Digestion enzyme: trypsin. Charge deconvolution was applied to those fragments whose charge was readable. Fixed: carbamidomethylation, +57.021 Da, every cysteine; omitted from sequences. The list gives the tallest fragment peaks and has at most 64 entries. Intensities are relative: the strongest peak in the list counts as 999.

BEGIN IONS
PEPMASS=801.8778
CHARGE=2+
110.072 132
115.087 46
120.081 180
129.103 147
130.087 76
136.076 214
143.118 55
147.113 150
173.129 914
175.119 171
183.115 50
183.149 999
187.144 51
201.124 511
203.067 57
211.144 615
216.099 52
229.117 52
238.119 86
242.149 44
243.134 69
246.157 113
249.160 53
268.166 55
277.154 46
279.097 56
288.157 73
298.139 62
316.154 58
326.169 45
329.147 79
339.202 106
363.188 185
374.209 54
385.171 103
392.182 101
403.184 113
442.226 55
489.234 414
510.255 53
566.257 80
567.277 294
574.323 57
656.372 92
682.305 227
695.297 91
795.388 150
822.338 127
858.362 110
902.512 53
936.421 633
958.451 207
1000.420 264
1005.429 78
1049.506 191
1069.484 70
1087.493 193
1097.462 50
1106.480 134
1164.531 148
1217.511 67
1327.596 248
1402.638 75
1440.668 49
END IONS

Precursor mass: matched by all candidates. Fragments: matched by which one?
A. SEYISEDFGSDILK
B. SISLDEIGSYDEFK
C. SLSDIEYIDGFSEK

It's C: SLSDIEYIDGFSEK.

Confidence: confident
Peak identities: 120.081 [Imm-F], 129.103 [y1-H2O], 130.087 [y1-NH3], 136.076 [Imm-Y], 147.113 [y1], 173.129 [a2], 183.115 [b2-H2O], 201.124 [b2], 203.067 [internal SD], 229.117 [internal DI], 243.134 [internal IE], 249.160 [internal YI-CO], 277.154 [internal YI], 288.157 [b3], 363.188 [y3], 385.171 [b4-H2O], 392.182 [internal YID], 403.184 [b4], 510.255 [y4], 567.277 [y5], 682.305 [y6], 795.388 [y7], 958.451 [y8], 1069.484 [y9-H2O], 1087.493 [y9], 1327.596 [b12], 1402.638 [y12]